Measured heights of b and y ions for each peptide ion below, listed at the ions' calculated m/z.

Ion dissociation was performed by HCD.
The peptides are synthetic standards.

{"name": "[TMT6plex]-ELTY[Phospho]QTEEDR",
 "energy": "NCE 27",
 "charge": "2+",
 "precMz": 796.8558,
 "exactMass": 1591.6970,
 "mz": [175.119, 290.146, 359.213, 419.188, 472.297, 573.345, 649.279, 777.337, 816.374, 944.433, 1020.367, 1045.480, 1121.415, 1174.523, 1234.499, 1303.566, 1418.593],
 "intensity": [1000, 550, 480, 290, 240, 110, 60, 40, 90, 90, 30, 40, 90, 110, 150, 130, 220],
 "annotation": ["y1", "y2", "b1", "y3", "b2", "b3", "y5", "y6", "b4", "b5", "y7", "b6", "y8", "b7", "y9", "b8", "b9"]}

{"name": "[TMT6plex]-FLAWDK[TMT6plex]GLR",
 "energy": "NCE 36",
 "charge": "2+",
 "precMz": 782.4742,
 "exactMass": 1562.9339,
 "mz": [175.119, 345.224, 351.745, 377.239, 490.323, 537.817, 561.360, 610.366, 695.418, 702.482, 747.439, 817.509, 862.466, 1003.589, 1074.626, 1187.710, 1219.724, 1276.745],
 "intensity": [270, 60, 220, 600, 410, 30, 270, 30, 140, 1000, 70, 100, 710, 180, 350, 320, 40, 70],
 "annotation": ["y1", "y3", "y4 2+", "b1", "b2", "y7 2+", "b3", "b6 2+", "b8 2+", "y4", "b4", "y5", "b5", "y6", "y7", "y8", "b6", "b7"]}

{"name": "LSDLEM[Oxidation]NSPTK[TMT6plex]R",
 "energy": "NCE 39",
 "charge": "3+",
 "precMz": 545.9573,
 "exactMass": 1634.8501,
 "mz": [175.119, 201.123, 266.692, 316.150, 317.216, 365.742, 409.258, 429.234, 466.280, 532.377, 539.797, 604.319, 660.861, 718.374, 731.376, 761.890, 817.509, 931.552],
 "intensity": [717, 1000, 38, 566, 38, 340, 226, 38, 358, 38, 490, 490, 358, 396, 340, 434, 76, 76],
 "annotation": ["y1", "b2", "y2 2+", "b3", "y3 2+", "y4 2+", "y5 2+", "b4", "y6 2+", "y2", "y7 2+", "y8 2+", "y9 2+", "y10 2+", "b11 2+", "y11 2+", "y5", "y6"]}

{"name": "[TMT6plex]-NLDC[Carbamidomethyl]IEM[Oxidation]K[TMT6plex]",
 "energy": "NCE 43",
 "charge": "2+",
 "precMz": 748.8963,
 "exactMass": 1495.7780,
 "mz": [344.213, 376.276, 457.297, 523.311, 572.324, 732.355, 845.439, 974.481],
 "intensity": [1000, 370, 230, 10, 830, 350, 140, 120],
 "annotation": ["b1", "y1", "b2", "y2", "b3", "b4", "b5", "b6"]}